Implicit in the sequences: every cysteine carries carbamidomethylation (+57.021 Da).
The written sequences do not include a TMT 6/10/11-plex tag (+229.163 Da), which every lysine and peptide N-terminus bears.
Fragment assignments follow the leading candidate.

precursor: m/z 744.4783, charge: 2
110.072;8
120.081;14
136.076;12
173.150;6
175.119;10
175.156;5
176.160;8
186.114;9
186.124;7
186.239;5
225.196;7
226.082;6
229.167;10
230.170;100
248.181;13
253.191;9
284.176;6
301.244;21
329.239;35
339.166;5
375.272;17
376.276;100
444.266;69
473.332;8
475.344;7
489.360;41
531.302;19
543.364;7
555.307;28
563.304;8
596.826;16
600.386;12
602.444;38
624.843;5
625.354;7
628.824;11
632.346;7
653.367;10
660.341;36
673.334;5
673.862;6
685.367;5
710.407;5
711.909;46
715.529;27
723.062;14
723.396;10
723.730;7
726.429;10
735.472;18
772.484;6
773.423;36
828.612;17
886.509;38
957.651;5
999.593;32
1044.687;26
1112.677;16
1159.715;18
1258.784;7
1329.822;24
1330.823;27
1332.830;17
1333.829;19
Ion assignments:
376.276,y1
489.360,y2
602.444,y3
715.529,y4
828.612,y5
957.651,y6
1044.687,y7
1159.715,y8
329.239,b1
444.266,b2
531.302,b3
660.341,b4
773.423,b5
886.509,b6
999.593,b7
1112.677,b8
301.244,a1
632.346,a4
735.472,p-H2O^2+
230.170,whole tag
Peptide: VDSEIILLK
Conf.: almost certain
Formula: C63[13C]8H124N12[15N]2O19
Calculated mass: 1486.9376 Da
Mass error: +3.0 ppm
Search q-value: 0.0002
Source protein: C4-type zinc ribbon domain-containing protein (DQK91_07110, A0A6P1ZM74)
Residues: 17-25
Organism: Oceanidesulfovibrio marinus
Measured neutral mass: 1486.942 Da

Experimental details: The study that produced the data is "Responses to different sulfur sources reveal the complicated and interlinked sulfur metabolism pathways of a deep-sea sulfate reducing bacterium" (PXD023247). The sample analysed here came from Oceanidesulfovibrio marinus. The sample: run type: fraction series; strain: CS1; material: cells. The protease here was trypsin. The instrument was Q Exactive Plus, and the fragmentation method was HCD.